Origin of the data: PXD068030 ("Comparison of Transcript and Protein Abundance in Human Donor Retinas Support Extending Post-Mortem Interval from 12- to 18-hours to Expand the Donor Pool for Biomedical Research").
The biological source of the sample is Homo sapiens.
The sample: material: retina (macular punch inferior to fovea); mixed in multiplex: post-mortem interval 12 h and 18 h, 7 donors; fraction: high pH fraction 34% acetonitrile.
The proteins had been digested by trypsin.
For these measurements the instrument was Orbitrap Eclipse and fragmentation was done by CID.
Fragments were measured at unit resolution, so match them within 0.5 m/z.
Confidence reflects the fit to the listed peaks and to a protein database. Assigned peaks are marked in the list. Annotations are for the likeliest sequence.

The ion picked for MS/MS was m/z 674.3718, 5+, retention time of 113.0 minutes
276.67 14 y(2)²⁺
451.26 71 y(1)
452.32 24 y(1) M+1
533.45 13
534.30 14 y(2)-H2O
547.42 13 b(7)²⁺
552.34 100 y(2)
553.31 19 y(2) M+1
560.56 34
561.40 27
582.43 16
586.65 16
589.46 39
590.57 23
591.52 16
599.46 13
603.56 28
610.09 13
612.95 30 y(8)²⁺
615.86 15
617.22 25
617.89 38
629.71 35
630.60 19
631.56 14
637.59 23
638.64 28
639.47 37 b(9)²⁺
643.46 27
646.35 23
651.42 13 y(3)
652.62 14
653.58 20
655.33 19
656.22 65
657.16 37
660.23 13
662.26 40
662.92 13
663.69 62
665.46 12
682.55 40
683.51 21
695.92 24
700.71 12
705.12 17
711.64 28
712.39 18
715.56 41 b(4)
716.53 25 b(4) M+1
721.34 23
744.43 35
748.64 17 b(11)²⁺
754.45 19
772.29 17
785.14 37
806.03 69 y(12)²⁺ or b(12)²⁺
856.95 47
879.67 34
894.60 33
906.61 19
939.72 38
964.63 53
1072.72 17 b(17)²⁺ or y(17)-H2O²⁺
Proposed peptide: (+304.21)-VPTLLQHLASMDFSTVVSEEDLVTK(+304.21)
How sure: 99%
Monoisotopic mass: 3366.8242 Da; Error: -0.5 ppm; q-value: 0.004; From protein: Retinol-binding protein 3 (RBP3, P10745); Protein's organism: Homo sapiens